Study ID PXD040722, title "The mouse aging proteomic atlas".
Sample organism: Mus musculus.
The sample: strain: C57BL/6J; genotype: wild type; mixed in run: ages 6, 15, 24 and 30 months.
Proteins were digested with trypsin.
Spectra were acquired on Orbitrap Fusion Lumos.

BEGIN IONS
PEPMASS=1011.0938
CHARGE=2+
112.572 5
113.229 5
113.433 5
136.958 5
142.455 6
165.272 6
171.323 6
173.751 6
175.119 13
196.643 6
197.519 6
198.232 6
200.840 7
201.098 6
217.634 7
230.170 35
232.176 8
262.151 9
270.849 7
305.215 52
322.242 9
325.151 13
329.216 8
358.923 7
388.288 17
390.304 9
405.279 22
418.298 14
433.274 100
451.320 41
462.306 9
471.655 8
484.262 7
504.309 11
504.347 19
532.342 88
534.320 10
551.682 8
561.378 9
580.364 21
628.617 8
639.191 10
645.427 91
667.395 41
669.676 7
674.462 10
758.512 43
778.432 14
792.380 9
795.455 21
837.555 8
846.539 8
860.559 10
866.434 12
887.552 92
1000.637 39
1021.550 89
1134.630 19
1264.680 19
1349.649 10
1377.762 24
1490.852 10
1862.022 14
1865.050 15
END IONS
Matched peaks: y(1) +K(+304.21) at 451.320 | y(2) +E at 580.364 | y(3) +S at 667.395 | y(4) +Q at 795.455 | y(6) +PE at 1021.550 | y(7) +L at 1134.630 | b(1) +(+304.21)-Q at 433.274 | b(2) +V at 532.342 | b(3) +I at 645.427 | b(4) +L at 758.512 | b(5) +E at 887.552 | b(6) +L at 1000.637 | y(4)-NH3 at 778.432 | a(1) at 405.279 | a(2) at 504.347 | cleaved tag at 305.215
Call: (+304.21)-QVILELPEQSEK(+304.21) (0.99)
Modified residues: a TMTpro tag on the N-terminus and a TMTpro tag on K12; Mass error: +1.4 ppm; Cleavages seen: 10 of 11; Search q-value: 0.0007; Species: Mus musculus; Neutral mass: 2020.173 Da